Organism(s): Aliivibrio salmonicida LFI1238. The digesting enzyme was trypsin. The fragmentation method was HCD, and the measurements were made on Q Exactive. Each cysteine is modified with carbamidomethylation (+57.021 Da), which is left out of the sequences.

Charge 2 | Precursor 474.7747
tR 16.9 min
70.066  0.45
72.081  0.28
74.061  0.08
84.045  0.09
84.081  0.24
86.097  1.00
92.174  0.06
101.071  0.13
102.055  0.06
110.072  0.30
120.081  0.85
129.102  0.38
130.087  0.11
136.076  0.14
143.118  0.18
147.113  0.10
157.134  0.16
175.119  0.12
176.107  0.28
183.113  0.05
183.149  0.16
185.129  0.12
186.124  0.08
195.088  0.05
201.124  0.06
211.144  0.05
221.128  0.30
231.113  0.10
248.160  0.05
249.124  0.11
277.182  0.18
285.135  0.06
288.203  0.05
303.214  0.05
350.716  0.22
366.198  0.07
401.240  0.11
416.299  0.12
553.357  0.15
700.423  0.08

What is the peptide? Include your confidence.
FTFHLRK
Certainty: very high, 99%

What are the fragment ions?
y(1) (147.113), y(2) (303.214), y(3) (416.299), y(4) (553.357), y(4)(2+) (277.182), y(5) (700.423), y(5)(2+) (350.716), y(6)(2+) (401.240), b(2) (249.124), y(1)-H2O (129.102), y(1)-NH3 (130.087), b(2)-H2O (231.113), a(2) (221.128), int(FH) (285.135), immonium T (74.061), immonium K-NH3 (84.081), immonium L/I (86.097), immonium H (110.072), immonium F (120.081)